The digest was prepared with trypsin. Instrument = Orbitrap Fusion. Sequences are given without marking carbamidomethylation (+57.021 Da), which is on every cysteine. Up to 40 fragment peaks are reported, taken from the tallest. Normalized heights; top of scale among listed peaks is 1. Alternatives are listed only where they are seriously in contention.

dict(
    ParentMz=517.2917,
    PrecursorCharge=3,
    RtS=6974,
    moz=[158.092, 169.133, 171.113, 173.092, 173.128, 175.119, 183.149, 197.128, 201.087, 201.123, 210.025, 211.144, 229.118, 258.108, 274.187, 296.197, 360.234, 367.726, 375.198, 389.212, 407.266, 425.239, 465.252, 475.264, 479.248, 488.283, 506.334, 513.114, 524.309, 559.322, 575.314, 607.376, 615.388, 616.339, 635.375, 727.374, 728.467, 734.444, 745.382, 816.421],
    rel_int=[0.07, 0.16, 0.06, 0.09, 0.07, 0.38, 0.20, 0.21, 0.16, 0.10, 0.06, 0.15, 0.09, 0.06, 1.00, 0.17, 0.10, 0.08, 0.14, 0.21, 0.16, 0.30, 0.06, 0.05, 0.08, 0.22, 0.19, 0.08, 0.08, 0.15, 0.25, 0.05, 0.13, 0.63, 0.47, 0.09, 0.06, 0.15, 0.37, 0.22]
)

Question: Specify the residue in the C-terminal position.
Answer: R, that is, arginine.

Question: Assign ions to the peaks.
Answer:
274.187	y2
616.339	y6
635.375	b6
175.119	y1
745.382	y7
425.239	PVVE internal
816.421	y8
488.283	y4
389.212	y3
197.128	PV internal
183.149	a2
506.334	b5
296.197	PVV internal
407.266	b4
169.133	PV-CO internal
201.087	AE internal
211.144	b2
559.322	y5
734.444	b7
201.123	VE-CO internal
229.118	VE internal
173.092	AE-CO internal
727.374	y7-H2O
524.309	PVVEV internal
158.092	y1-NH3
258.108	AEG internal
171.113	VA internal
607.376	a6

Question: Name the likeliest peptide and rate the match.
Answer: PLPVVEVAEGAVDVR, firm, 99%

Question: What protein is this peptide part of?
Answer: CobW (SPO2862, Q5LPI6, Ruegeria pomeroyi), residues 208 to 222.